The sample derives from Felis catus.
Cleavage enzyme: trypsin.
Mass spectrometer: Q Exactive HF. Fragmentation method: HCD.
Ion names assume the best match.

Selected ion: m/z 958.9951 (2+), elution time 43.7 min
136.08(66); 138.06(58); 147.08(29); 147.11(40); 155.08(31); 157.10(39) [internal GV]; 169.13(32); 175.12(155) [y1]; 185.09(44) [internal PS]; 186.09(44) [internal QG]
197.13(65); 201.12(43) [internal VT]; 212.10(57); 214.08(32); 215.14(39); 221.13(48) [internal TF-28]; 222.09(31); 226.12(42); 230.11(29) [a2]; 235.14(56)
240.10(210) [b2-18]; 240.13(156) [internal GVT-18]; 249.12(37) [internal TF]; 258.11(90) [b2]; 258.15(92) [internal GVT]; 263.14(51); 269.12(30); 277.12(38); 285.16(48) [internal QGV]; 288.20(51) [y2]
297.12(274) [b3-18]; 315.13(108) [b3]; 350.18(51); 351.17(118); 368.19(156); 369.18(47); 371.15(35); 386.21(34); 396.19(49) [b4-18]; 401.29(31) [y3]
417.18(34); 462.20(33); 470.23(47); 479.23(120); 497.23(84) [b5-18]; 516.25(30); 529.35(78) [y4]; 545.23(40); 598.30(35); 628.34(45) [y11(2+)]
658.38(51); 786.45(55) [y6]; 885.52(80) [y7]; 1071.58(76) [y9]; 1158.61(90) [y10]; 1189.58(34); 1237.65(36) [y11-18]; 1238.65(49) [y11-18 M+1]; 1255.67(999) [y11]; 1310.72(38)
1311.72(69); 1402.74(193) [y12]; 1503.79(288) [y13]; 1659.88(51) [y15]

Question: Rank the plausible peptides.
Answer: EQGVTFPSGEVQEQLIR - very strong

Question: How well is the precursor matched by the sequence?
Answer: Theoretical m/z = 958.9893, thus error = +6.1 ppm.

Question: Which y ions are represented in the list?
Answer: y1, y2, y3, y4, y6, y7, y9, y10, y11, y12, y13 and y15.